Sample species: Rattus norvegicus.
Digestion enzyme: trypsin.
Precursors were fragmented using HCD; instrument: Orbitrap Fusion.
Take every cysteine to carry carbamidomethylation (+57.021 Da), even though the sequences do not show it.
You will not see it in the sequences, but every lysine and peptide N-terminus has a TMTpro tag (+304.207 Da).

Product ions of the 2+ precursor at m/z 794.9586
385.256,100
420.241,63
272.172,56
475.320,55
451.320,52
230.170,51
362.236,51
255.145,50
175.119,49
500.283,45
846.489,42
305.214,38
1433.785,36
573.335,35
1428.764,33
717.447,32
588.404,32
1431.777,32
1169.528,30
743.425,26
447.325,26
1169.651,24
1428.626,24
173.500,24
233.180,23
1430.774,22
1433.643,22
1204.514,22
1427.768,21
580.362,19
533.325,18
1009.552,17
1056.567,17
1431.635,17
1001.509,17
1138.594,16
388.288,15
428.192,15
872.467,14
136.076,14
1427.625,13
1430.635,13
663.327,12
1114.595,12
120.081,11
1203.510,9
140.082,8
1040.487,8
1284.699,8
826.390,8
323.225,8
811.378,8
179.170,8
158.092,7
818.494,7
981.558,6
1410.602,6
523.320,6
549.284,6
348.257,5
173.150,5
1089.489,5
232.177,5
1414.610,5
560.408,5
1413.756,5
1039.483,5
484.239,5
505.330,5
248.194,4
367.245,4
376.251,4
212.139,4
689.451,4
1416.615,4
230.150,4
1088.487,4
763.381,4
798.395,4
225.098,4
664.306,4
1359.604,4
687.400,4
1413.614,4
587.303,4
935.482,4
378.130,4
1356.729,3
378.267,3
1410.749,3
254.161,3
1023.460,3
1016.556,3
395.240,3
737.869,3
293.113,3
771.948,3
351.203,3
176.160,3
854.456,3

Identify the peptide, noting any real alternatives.
GILEEYEK
Confidence: firm, 99%

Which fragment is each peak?
imm(Y): 136.076
cleaved tag: 305.214
b1: 362.236
a2: 447.325
y1: 451.320
b2: 475.320
y6-NH3^2: 549.284
a3: 560.408
y2: 580.362
b3: 588.404
a4: 689.451
b4: 717.447
y3: 743.425
a5: 818.494
b5: 846.489
y4-H2O: 854.456
y4: 872.467
a6: 981.558
y5: 1001.509
b6: 1009.552
y6: 1114.595
b7: 1138.594

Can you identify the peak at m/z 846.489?
Ion: b5. m/z: 846.489. Corresponds to the first 5 residues (GILEE), charge 1+.

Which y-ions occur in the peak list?
y1, y2, y3, y4, y5 and y6.